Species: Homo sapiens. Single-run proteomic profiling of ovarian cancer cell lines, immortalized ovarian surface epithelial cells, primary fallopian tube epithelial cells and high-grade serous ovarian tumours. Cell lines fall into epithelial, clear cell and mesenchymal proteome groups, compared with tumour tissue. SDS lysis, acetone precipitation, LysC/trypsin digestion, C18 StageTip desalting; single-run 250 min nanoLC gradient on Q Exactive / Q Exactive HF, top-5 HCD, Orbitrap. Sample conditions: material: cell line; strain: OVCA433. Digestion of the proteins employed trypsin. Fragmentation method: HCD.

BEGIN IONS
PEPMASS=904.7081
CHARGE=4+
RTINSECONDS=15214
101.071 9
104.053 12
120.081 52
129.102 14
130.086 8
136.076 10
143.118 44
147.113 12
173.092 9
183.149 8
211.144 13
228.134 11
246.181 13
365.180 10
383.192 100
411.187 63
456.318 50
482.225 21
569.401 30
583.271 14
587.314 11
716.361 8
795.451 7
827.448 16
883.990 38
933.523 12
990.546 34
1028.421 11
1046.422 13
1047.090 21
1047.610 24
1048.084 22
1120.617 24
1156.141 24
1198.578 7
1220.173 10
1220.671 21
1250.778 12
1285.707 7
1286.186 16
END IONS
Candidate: (pyro)-QEGIATSDNFMQAFLNVLDQC(cam)PKLEVDIPLVK
Assignment confidence: 99%
Not ruled out: none
Mods: cyclisation to pyroglutamate on the N-terminus and carbamidomethylation on C21; Molecular formula: C161H255N39O51S2; Theoretical neutral mass: 3614.8001 Da; Matched intensity: 77%; Backbone bonds with an ion: 16 of 31; Protein's organism: Homo sapiens; Order not fixed by the main ion series: Q1-I4, S7-M11, D19-C21, P22-D27, P29-L30
Labelled peaks:
101.071: imm Q
104.053: imm M
120.081: imm F
129.102: y1-H2O
130.086: y1-NH3
147.113: y1
173.092: internal AT
183.149: internal IP-CO
211.144: internal IP
228.134: internal LN
246.181: y2
383.192: a4
411.187: b4
456.318: y4
482.225: b5
569.401: y5
583.271: b6
827.448: y14++
883.990: y15++
933.523: y16++
990.546: y17++
1047.090: y18++
1120.617: y19++
1156.141: y20++
1220.173: y21++
1220.671: y21++ isotope
1250.778: y11